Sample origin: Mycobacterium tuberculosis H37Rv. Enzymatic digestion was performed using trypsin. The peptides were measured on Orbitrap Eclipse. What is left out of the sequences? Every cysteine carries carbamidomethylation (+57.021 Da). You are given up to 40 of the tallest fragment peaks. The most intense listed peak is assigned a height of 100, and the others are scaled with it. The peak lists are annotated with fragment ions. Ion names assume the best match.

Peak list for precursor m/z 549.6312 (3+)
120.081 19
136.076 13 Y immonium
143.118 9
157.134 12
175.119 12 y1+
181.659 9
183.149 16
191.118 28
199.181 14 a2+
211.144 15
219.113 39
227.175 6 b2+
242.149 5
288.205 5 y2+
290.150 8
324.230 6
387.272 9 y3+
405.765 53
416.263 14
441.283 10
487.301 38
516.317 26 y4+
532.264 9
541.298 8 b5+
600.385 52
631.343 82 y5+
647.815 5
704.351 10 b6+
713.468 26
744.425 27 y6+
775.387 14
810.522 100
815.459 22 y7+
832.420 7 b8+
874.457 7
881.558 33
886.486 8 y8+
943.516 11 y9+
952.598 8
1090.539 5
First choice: LLAENYGAAIDEVLR (99%)
Monoisotopic mass: 1645.8675 Da | Error: +2.6 ppm | Matched intensity: 33% | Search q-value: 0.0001 | Source protein: Large ribosomal subunit protein uL1 (rplA, P9WHC7) | Position in protein: 184-198
Likely co-fragmented peptide: FAAPLIAAGLR/2 at m/z 550.34, with b2+ 219.113 | b3+ 290.150 | y4+ 416.263 | y5+ 487.301 | y6+ 600.385 | y7+ 713.468 | y8+ 810.522 | y9+ 881.558 | y10+ 952.598